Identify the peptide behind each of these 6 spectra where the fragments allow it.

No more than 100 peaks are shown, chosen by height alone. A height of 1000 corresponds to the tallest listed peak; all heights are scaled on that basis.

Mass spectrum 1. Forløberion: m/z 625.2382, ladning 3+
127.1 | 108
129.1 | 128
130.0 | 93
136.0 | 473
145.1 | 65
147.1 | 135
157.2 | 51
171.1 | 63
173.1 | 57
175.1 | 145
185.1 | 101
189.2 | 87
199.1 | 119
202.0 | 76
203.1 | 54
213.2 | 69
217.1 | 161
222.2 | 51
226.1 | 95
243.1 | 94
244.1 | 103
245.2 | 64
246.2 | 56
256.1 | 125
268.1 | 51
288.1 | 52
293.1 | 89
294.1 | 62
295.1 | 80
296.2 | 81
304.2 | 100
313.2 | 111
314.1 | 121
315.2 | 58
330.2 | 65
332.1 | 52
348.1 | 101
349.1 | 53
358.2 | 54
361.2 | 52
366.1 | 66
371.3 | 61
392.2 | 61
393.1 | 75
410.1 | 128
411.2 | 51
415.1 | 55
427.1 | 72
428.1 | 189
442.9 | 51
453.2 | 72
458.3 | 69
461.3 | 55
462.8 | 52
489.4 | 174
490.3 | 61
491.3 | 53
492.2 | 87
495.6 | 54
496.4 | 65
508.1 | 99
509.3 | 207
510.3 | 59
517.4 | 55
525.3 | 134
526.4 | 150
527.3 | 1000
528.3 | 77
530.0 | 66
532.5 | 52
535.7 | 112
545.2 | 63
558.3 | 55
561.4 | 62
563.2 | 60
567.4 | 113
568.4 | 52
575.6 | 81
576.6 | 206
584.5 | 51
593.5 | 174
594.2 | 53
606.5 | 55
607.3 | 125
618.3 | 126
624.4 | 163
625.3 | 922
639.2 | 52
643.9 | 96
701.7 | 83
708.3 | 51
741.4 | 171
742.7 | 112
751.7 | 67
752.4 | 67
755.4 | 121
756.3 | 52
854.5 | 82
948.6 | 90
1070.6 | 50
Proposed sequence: GSETDTDSEVHES[+79.9663]ASDK
Assignment confidence: 0.90
Close rivals: GSETDTDSEVHESAS[+79.9663]DK (prob. 0.10)
The peaks do not settle the modification site.
Order not shown by the fragments: G1-S2, E3-A14, S15-D16
Ion assignments for the first candidate:
127.1: b2-H2O
129.1: y1-H2O
145.1: b2
147.1: y1
175.1: y3^2
244.1: y2-H2O
256.1: b3-H2O
489.4: y5-H3PO4
492.2: y9-H3PO4^2
535.7: y10-H3PO4^2
593.5: y11-H3PO4^2
618.3: y6-H3PO4
755.4: y7-H3PO4
756.3: y7-H3PO4+i
854.5: y8-H3PO4

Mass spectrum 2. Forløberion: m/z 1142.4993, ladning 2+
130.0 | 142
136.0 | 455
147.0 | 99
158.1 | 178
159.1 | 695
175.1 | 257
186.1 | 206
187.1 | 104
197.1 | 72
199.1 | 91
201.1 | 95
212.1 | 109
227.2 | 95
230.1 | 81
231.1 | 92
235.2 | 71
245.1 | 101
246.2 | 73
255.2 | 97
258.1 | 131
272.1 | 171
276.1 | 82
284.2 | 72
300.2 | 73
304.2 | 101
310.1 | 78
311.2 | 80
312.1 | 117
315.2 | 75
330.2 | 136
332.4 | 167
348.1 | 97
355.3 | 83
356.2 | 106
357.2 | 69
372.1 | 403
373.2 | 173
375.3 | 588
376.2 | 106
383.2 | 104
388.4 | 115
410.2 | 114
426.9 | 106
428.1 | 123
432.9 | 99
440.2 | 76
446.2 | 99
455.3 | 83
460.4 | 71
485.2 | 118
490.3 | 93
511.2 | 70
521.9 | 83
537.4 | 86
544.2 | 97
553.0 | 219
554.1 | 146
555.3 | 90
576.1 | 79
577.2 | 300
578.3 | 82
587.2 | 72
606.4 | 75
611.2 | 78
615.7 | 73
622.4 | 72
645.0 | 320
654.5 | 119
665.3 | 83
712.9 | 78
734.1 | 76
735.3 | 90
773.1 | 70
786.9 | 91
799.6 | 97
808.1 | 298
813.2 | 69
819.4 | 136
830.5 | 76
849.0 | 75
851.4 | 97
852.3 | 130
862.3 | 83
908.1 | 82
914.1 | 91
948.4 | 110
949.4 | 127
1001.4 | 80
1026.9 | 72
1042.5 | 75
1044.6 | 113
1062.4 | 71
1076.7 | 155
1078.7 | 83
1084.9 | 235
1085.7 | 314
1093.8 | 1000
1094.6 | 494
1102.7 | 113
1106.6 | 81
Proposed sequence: NAWLSPNDS[+79.9663]DRELESDLSR
Assignment confidence: 0.90
Close rivals: NAWLS[+79.9663]PNDSDRELESDLSR (prob. 0.10)
The peaks do not settle the modification site.
Order not shown by the fragments: S5-R11, L13-E14, L17-S18
Ion assignments for the first candidate:
158.1: a2 or y1-NH3
159.1: immonium W
175.1: y1
186.1: b2
245.1: y2-NH3
372.1: b3
375.3: y3
376.2: y3+i
485.2: b4
490.3: y4
577.2: y5
578.3: y5+i
645.0: y11-H3PO4^2
819.4: y7
849.0: b15-H3PO4^2
948.4: y8
1085.7: y18^2
1093.8: p-H3PO4^2

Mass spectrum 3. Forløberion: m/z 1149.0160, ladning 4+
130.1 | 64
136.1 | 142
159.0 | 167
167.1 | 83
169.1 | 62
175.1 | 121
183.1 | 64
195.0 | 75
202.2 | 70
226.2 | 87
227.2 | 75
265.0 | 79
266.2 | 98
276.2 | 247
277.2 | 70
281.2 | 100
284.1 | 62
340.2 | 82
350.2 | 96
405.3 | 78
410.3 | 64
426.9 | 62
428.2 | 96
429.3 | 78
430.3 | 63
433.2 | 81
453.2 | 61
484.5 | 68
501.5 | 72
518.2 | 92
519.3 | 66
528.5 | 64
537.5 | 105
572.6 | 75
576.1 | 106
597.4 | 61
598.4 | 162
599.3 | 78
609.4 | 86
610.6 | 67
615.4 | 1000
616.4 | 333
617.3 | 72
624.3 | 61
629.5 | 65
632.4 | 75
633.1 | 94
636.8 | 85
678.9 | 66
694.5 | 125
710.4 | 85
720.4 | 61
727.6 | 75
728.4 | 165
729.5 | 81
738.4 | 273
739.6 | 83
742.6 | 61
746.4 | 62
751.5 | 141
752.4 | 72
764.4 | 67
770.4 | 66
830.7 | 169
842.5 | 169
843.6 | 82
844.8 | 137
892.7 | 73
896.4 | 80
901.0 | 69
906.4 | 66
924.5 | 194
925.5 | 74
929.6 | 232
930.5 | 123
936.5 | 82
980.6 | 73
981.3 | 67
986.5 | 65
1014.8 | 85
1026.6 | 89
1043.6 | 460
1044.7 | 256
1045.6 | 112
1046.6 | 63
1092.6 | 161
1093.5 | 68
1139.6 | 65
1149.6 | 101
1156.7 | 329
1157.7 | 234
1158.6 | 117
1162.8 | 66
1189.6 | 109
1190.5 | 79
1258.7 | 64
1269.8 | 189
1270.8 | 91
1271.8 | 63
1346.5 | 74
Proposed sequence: no reliable match

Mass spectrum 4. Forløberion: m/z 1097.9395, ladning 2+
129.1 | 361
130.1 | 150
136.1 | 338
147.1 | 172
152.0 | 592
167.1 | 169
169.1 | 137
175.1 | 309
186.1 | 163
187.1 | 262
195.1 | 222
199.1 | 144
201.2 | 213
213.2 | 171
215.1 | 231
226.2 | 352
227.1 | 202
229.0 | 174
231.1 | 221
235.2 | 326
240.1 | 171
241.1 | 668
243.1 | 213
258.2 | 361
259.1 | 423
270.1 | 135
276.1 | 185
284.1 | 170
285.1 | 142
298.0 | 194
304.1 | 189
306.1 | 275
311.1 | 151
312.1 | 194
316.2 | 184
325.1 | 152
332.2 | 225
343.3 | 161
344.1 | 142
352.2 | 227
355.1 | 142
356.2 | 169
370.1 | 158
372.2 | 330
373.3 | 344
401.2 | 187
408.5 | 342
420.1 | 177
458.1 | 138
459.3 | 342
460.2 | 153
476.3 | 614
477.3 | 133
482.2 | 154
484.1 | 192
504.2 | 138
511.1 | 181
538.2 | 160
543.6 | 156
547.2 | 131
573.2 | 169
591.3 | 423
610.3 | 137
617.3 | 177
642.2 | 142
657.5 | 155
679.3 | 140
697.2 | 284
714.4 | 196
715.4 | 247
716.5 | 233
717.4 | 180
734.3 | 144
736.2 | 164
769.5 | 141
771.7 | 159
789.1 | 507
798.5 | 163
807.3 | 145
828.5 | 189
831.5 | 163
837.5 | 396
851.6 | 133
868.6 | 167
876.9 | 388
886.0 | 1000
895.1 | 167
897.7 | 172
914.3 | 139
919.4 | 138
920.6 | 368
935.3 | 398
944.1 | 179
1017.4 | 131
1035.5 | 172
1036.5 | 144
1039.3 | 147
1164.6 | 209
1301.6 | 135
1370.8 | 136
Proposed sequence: VEPPHS[+79.9663]S[+79.9663]HEDLTDDLSTR
Assignment confidence: 0.99
Order not shown by the fragments: V1-E2, P3-S7, T12-D13, L15-S16
Ion assignments:
175.1: y1
201.2: a2
229.0: b2
276.1: y2
476.3: y4
477.3: y4+i
591.3: y5
807.3: y7
920.6: y8
935.3: y15^2 or y16-H3PO4^2
1035.5: y9
1036.5: y9+i
1164.6: y10
1301.6: y11

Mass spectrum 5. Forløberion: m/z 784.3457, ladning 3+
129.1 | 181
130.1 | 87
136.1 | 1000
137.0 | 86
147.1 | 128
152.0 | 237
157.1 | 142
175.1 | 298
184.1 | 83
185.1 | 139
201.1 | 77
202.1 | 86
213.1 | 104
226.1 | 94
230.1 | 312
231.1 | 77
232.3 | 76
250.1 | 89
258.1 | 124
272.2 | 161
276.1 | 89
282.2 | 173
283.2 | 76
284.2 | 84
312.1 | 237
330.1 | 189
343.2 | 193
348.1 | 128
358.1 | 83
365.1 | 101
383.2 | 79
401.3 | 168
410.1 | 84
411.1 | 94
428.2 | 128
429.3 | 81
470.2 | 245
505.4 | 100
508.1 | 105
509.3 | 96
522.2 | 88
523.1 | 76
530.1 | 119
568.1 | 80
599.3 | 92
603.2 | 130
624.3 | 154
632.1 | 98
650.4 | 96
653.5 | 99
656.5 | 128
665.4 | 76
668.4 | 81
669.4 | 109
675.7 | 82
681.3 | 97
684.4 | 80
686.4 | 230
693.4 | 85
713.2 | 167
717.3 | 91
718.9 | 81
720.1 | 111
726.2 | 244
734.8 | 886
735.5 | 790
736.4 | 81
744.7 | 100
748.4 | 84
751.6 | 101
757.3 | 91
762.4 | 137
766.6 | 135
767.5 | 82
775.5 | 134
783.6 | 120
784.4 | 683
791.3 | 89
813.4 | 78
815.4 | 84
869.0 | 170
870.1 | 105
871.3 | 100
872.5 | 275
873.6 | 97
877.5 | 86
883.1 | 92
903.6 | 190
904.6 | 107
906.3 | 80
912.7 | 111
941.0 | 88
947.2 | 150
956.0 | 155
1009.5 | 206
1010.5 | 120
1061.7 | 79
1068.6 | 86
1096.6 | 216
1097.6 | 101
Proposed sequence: NDLSSS[+79.9663]SGSLNLSHGSSSLEHR
Assignment confidence: 0.30
Close rivals: NDLSSSS[+79.9663]GSLNLSHGSSSLEHR (prob. 0.30); NDLSS[+79.9663]SSGSLNLSHGSSSLEHR (prob. 0.25); NDLS[+79.9663]SSSGSLNLSHGSSSLEHR (prob. 0.10)
The peaks do not settle the modification site.
Ion assignments for the first candidate:
175.1: y1
202.1: a2
213.1: b2-NH3
230.1: b2
343.2: b3
684.4: b6
718.9: y13^2
720.1: b15-H3PO4^2
762.4: y14^2
815.4: y7
872.5: y8
873.6: y8+i
956.0: b19^2 or y19-H3PO4^2
1009.5: y9
1010.5: y9+i
1061.7: y20^2
1096.6: y10
1097.6: y10+i

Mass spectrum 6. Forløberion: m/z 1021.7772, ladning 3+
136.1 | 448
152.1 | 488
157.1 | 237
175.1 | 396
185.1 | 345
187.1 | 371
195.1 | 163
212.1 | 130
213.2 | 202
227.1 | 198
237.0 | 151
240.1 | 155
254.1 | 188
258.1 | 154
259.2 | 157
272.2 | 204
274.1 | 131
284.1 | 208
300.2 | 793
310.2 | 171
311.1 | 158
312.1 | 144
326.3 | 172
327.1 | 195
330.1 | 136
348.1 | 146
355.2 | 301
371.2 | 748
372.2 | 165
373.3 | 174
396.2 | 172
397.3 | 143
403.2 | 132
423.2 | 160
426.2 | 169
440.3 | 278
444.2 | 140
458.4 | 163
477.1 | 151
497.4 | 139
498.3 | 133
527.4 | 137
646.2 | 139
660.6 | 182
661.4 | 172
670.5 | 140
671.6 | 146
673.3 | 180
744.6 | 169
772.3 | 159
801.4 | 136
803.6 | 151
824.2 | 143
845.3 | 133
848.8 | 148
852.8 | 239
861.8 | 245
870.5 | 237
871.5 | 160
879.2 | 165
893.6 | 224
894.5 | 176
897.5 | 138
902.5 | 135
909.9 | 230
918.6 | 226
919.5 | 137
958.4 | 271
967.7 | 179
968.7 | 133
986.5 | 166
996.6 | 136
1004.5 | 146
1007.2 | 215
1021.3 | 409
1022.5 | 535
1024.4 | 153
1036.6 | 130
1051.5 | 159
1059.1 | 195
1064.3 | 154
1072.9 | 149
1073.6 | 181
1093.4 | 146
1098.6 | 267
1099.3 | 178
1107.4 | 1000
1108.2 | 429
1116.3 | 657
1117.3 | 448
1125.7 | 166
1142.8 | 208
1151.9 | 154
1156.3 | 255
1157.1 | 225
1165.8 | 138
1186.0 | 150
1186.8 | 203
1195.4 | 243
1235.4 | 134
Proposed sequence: LADVS[+79.9663]APSGGPPPPHS[+79.9663]PYSGPPSRGS[+79.9663]PVR
Assignment confidence: 0.40
Close rivals: LADVS[+79.9663]APSGGPPPPHS[+79.9663]PYS[+79.9663]GPPSRGSPVR (prob. 0.10); LADVS[+79.9663]APSGGPPPPHSPYS[+79.9663]GPPSRGS[+79.9663]PVR (prob. 0.10); LADVSAPS[+79.9663]GGPPPPHS[+79.9663]PYSGPPSRGS[+79.9663]PVR (prob. 0.05)
The peaks do not settle the modification site.
Ion assignments for the first candidate:
136.1: immonium Y
157.1: a2 or y1-H2O
175.1: y1
185.1: b2
272.2: a3
274.1: y2
300.2: b3
371.2: y3
372.2: y3+i
440.3: y4-H3PO4
497.4: y5-H3PO4
1093.4: y20^2
1165.8: y22^2

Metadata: Source organism: Mus musculus. Recorded on Orbitrap Fusion Lumos. Fragments were measured at unit resolution, so match them within 0.5 m/z.